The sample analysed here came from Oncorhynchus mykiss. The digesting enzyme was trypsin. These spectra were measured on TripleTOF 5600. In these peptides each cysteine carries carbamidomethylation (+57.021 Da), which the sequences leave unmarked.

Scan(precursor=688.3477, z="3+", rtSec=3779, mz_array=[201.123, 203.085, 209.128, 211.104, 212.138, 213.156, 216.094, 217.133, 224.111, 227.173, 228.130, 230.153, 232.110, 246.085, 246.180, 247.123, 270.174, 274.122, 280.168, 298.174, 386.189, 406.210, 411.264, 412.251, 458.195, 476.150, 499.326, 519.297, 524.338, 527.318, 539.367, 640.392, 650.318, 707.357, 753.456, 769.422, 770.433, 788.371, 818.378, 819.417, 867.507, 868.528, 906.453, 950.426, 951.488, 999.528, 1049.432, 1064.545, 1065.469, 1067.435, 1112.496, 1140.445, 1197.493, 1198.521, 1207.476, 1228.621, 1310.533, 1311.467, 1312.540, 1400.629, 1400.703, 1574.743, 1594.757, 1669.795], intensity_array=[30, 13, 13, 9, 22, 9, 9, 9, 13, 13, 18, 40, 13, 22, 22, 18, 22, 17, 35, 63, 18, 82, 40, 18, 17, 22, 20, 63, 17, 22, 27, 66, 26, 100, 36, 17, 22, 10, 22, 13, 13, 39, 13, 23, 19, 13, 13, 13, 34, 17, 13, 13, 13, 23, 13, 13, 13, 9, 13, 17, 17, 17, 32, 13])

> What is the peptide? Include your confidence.
TKPSLIINMDDQGMICVK
Confidence: 99%
Next best: none in contention

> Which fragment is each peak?
212.138 = b2-H2O; 230.153 = b2; 246.180 = y2; 298.174 = int PSL; 406.210 = y3; 499.326 = a5; 519.297 = y4; 527.318 = b5; 640.392 = b6; 707.357 = y6; 818.378 = y7-NH3; 950.426 = y8; 1065.469 = y9; 1228.621 = b11; 1310.533 = y11

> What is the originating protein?
Cytosolic fatty-acid binding proteins domain-containing protein (GSONMT00000920001, A0A060Y484), residues 37 to 54 (other genes whose proteins hold it: 1).

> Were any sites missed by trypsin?
The peptide contains none.